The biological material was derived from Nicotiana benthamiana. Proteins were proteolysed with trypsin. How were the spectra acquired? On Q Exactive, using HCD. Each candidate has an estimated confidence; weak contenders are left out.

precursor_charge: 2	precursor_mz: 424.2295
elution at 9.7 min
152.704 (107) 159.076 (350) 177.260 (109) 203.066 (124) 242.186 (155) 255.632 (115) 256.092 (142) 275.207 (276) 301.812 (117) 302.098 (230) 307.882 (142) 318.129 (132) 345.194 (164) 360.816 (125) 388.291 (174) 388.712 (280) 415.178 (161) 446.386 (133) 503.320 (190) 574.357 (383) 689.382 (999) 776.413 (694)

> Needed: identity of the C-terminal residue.
That is lysine (K).

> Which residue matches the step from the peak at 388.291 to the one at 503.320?
The residue mass of aspartate (D) is 115.027, which matches the gap of 115.029.

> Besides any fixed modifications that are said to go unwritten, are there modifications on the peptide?
No reportable modification.

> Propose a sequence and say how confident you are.
ASDADLKK (confidence 0.99)

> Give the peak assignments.
ion	m/z
y6	689.382
y7	776.413
y5	574.357
b2	159.076
y7++	388.712
y2	275.207
internal-DAD	302.098
y4	503.320
y3	388.291
y6++	345.194
internal-DADL	415.178
internal-LK	242.186
b3-H2O	256.092
internal-SD	203.066

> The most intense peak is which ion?
Peak m/z 689.382 -> y6: the last 6 residues (DADLKK), charge 1+.

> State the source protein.
Aminomethyltransferase (LOC104231511, A0A1U7X8P5, Nicotiana sylvestris), residues 30 to 37.

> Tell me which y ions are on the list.
y2, y3, y4, y5, y6 and y7.